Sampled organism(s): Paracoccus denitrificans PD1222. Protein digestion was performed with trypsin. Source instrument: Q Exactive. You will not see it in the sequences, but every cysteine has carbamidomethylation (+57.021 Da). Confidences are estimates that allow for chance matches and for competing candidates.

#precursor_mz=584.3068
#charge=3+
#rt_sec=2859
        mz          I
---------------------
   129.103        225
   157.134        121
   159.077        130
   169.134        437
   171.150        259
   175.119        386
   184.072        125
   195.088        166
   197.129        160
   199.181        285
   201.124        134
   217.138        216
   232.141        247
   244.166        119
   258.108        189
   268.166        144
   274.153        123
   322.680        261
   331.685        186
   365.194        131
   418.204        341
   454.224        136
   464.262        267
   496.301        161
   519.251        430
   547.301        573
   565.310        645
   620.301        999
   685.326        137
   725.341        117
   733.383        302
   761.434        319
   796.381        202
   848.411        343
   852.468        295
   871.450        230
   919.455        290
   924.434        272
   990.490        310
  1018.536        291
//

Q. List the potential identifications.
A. HGVAVTPVAADITTGEGR - almost certain

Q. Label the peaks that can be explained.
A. y1 = 175.119; y2 = 232.141; y4 = 418.204; y5 = 519.251; y6 = 620.301; y7 = 733.383; y8 = 848.411; y9 = 919.455; y10 = 990.490; b2 = 195.088; b4 = 365.194; b5 = 464.262; b6 = 565.310; b7²⁺ = 331.685; b8 = 761.434; b11 = 1018.536; b6-H2O = 547.301; b6-H2O²⁺ = 274.153; b7-H2O²⁺ = 322.680; int. TG = 159.077; int. PV-CO = 169.134; int. PV = 197.129; int. VT = 201.124; int. AAD = 258.108; int. PVA = 268.166

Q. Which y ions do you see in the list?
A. y1, y2, y4, y5, y6, y7, y8, y9 and y10.

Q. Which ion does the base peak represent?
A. The ion at m/z 620.301 is y6, corresponding to the last 6 residues (TTGEGR), charge 1+.